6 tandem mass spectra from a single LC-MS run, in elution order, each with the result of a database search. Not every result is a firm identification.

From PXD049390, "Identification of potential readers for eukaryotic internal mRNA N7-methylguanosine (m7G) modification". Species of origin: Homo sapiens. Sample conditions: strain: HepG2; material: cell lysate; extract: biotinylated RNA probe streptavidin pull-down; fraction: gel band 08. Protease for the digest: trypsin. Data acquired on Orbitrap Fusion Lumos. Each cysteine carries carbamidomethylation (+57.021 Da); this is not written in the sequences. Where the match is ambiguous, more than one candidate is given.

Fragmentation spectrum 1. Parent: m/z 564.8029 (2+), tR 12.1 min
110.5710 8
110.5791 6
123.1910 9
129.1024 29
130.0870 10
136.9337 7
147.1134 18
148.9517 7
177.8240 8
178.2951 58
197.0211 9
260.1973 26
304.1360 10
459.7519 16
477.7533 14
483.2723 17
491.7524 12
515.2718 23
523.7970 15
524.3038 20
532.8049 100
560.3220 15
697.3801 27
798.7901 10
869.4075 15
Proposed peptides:
1. VGM[Oxidation]KHYHLK, 0.99
Mods: oxidation on M3
Monoisotopic mass: 1127.5910 Da
From protein: Large ribosomal subunit protein uL15 (RPL27A, P46776)
Order not shown by the fragments: G2-M3, Y6-H7
Peak assignments: y1 (147.1134), y2 (260.1973), y4 (560.3220), y5 (697.3801), y8^2 (515.2718), b3 (304.1360), b7 (869.4075), b8^2 (491.7524), y1-17 (130.0870), y8-64^2 (483.2723), a2 (129.1024), parent-64^2 (532.8049)

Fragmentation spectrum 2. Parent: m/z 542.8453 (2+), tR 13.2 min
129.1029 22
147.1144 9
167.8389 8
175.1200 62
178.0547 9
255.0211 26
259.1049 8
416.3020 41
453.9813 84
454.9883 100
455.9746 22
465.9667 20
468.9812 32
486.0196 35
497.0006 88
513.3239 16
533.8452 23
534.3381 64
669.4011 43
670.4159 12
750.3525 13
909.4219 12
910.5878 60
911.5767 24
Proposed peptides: no peptide assigned

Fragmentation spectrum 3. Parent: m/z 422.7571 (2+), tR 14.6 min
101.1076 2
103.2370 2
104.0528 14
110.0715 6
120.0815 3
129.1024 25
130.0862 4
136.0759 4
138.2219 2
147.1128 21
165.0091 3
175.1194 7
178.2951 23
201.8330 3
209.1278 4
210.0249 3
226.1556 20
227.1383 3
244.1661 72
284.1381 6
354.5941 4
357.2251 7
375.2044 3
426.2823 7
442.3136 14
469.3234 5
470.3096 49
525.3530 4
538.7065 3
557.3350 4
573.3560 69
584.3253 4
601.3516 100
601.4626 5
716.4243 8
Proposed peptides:
1. RVTIMPK, 0.60
Peak assignments: y1 (147.1128), y2 (244.1661), y3 (375.2044), b3 (357.2251), b4 (470.3096), b5 (601.3516), y1-18 (129.1024), y1-17 (130.0862), y2-18 (226.1556), y2-17 (227.1383), b5-17 (584.3253), a4 (442.3136), a5 (573.3560), immonium K (101.1076), immonium M (104.0528)

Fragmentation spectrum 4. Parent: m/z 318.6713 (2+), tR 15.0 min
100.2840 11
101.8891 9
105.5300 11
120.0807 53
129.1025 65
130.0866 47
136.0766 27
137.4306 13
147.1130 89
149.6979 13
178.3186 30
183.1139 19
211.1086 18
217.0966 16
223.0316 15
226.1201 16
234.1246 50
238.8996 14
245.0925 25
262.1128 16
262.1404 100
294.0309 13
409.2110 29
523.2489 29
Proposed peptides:
1. VGFATAA, 0.60
Peak assignments: y3 (262.1404), a2 (129.1025), immonium F (120.0807)

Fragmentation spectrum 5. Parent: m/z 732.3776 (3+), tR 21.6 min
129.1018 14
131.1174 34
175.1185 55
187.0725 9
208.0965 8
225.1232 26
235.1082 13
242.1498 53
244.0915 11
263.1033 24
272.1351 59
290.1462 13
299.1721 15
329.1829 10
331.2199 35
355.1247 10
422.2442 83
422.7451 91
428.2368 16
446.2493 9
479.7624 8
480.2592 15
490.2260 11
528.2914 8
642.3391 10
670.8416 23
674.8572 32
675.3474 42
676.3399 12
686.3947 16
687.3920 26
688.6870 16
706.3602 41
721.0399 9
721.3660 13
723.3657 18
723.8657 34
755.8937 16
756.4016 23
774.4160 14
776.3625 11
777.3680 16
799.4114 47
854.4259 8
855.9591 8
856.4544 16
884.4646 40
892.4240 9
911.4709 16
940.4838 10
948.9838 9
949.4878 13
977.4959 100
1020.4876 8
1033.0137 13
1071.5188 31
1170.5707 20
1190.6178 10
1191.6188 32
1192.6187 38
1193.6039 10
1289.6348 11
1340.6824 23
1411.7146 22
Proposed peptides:
1. LQGEGLSVAGIVCHVGKAEDR, 0.99
Mods: only the fixed ones
Monoisotopic mass: 2194.1165 Da
From protein: Dehydrogenase/reductase SDR family member 2, mitochondrial (DHRS2, Q13268)
Order not shown by the fragments: L1-Q2, G10-I11, V12-C13, G16-K17, A18-E19
Peak assignments: y1 (175.1185), y2 (290.1462), y4 (490.2260), y6 (675.3474), y7 (774.4160), y8 (911.4709), y10 (1170.5707), y12 (1340.6824), y12^2 (670.8416), y13 (1411.7146), y13^2 (706.3602), y14^2 (755.8937), y15^2 (799.4114), y16^2 (855.9591), y17^2 (884.4646), y18^2 (948.9838), y19^2 (977.4959), b2 (242.1498), b3 (299.1721), y2-18 (272.1351), y7-18 (756.4016), y20-17^2 (1033.0137), b2-17 (225.1232), int(GE) (187.0725), int(GEG) (244.0915), int(KAE) (329.1829), y16^2 13C (856.4544), y18^2 13C (949.4878)

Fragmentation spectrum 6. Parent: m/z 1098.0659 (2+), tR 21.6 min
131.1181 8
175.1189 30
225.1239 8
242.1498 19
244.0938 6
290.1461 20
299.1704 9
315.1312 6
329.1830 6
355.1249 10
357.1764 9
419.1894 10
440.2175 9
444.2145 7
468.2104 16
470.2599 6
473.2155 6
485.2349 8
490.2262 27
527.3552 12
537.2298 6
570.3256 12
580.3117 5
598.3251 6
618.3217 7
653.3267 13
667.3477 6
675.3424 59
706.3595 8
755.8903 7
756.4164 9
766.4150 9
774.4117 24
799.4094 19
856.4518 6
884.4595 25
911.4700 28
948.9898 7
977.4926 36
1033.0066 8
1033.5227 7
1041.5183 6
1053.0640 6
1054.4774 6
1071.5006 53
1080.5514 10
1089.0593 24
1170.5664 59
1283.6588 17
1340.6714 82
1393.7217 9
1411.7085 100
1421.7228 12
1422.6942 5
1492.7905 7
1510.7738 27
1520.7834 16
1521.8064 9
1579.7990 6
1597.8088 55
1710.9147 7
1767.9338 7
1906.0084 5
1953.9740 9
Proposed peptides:
1. LQGEGLSVAGIVCHVGKAEDR, 0.99
Mods: only the fixed ones
Monoisotopic mass: 2194.1165 Da
From protein: Dehydrogenase/reductase SDR family member 2, mitochondrial (DHRS2, Q13268)
Order not shown by the fragments: none
Peak assignments: y1 (175.1189), y2 (290.1461), y3 (419.1894), y4 (490.2262), y5 (618.3217), y6 (675.3424), y7 (774.4117), y8 (911.4700), y9 (1071.5006), y10 (1170.5664), y11 (1283.6588), y12 (1340.6714), y13 (1411.7085), y13^2 (706.3595), y14 (1510.7738), y14^2 (755.8903), y15 (1597.8088), y15^2 (799.4094), y16 (1710.9147), y17 (1767.9338), y17^2 (884.4595), y18^2 (948.9898), y19 (1953.9740), y19^2 (977.4926), y20^2 (1041.5183), b2 (242.1498), b3 (299.1704), b5 (485.2349), b6 (598.3251), b14 (1421.7228), b15 (1520.7834), b19 (1906.0084), y9-17 (1054.4774), y15-18 (1579.7990), y20-17^2 (1033.0066), b2-17 (225.1239), b5-17 (468.2104), b6-18 (580.3117), b7-18 (667.3477), b8-18 (766.4150), a6 (570.3256), a14 (1393.7217), a15 (1492.7905), parent-18^2 (1089.0593), int(GEG) (244.0938), int(QGE) (315.1312), int(KAE) (329.1830), int(GEGL) (357.1764)